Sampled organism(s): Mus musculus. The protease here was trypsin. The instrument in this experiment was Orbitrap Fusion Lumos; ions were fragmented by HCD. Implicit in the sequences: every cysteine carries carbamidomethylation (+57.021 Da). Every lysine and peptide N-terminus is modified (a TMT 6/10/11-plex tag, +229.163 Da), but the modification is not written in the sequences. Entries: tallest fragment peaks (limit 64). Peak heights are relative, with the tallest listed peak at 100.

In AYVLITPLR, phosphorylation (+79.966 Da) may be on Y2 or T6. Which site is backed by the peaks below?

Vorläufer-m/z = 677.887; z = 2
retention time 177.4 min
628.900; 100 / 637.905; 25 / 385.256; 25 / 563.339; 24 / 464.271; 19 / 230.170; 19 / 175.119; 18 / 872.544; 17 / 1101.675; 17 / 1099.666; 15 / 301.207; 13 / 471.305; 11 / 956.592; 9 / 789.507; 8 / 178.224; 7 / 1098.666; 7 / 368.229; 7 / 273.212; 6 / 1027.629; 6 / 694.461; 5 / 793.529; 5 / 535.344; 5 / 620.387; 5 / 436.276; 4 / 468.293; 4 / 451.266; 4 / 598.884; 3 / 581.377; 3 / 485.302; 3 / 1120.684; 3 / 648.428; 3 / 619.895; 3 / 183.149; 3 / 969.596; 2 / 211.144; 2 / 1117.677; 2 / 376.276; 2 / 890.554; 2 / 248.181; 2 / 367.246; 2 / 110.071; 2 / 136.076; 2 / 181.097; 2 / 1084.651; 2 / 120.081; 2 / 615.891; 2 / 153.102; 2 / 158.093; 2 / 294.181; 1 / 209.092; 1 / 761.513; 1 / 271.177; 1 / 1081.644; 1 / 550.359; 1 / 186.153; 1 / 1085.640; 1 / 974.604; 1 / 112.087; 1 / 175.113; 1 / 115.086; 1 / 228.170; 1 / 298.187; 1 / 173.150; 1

The modification is placed on T6, which gives AYVLIT(ph)PLR. Modification at T6 explains b2 at 464.271, b3 at 563.339 and b5 at 789.507; modification at Y2 does not.

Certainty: almost certain
Marked peaks:
y1 +R 175.119
y3 +PL 385.256
b1 +A 301.207
b2 +Y 464.271
b3 +V 563.339
b5 +LI 789.507
y1-17 158.093
y2-17 271.177
y3-18 367.246
y3-17 368.229
y4-98 468.293
y5-98 581.377
y6-98 694.461
y7-98 793.529
y8-98 956.592
b6-98 872.544
b7-98 969.596
a1 273.212
a2 436.276
a3 535.344
a5 761.513
prec-98^2 628.900
int PL-28 183.149
int PL 211.144
imm(R-17) 112.087
imm(Y) 136.076
whole tag 230.170